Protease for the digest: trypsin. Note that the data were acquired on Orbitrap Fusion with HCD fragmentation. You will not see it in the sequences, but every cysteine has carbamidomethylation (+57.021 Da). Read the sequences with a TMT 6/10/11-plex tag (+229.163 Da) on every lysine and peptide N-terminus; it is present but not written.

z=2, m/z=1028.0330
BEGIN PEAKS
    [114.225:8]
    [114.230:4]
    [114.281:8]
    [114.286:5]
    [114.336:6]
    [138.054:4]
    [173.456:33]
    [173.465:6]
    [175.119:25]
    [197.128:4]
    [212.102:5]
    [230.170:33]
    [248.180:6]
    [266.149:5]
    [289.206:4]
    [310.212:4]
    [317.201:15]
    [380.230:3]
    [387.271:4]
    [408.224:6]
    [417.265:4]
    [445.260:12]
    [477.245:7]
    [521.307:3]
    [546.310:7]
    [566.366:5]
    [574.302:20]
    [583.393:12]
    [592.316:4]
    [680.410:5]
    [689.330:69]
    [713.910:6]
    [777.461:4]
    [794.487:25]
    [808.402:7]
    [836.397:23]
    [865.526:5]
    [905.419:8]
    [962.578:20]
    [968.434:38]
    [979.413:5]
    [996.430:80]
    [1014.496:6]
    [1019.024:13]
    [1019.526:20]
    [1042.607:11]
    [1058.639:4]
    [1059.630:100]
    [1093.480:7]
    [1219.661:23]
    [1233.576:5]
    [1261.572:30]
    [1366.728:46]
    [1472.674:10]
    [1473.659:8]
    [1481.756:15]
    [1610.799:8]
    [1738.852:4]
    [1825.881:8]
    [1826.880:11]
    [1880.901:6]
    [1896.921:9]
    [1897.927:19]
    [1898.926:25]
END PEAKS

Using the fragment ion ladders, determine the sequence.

The 2+ precursor ion, m/z 1028.0330, has neutral mass 2054.051 Da.

The y series goes from the C-terminus, and its starting value is water plus a proton (19.018):
y1 175.119: +156.101 = R
y3 387.271: +212.152 = possibly L/I + V (order not shown)
y5 583.393: +196.122 = possibly P + V (order not shown)
y7 794.487: +211.094 = possibly N + P (order not shown)
y8 865.526: +71.039 = A
y9 962.578: +97.052 = P
y10 1059.630: +97.052 = P
y11 1219.661: +160.031 = C(+57.02)
y12 1366.728: +147.067 = F
y13 1481.756: +115.028 = D
y14 1610.799: +129.043 = E
y15 1738.852: +128.053 = Q
Remaining mass between the last y ion and MH+: 316.21 = S with the terminal +229.16

b ions in order from the N-terminus, measured from a proton (1.007):
b1 317.201: +316.194 = S with the terminal +229.16
b2 445.260: +128.059 = Q
b3 574.302: +129.042 = E
b4 689.330: +115.028 = D
b5 836.397: +147.067 = F
b6 996.430: +160.033 = C(+57.02)
b7 1093.480: +97.050 = P
b9 1261.572: +168.092 = possibly A + P (order not shown)
b11 1472.674: +211.102 = possibly N + P (order not shown)

These steps get as far as SQEDFCPPA{211.102}{196.122}{212.152}R, leaving the gaps open.

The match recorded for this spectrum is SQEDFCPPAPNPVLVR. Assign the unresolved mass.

211.102: PN, 211.096 by calculation
196.122: PV, 196.121 by calculation
212.152: LV, 212.152 by calculation
Calculated mass 2054.046 Da; observed 2054.051 Da.

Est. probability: 99%
Peak labels:
175.119	y1
197.128	int. PV
212.102	int. PN
230.170	cleaved tag
266.149	int. PPA
289.206	a1
310.212	int. PVL
317.201	b1
387.271	y3
408.224	int. PNPV
417.265	a2
445.260	b2
477.245	int. PPAPN
521.307	int. PNPVL
546.310	a3
566.366	y5-NH3
574.302	b3
583.393	y5
680.410	y6-NH3
689.330	b4
777.461	y7-NH3
794.487	y7
808.402	a5
836.397	b5
865.526	y8
962.578	y9
968.434	a6
996.430	b6
1019.024	p-H2O^2
1019.526	p-NH3^2
1042.607	y10-NH3
1059.630	y10
1093.480	b7
1219.661	y11
1233.576	a9
1261.572	b9
1366.728	y12
1472.674	b11
1481.756	y13
1610.799	y14
1738.852	y15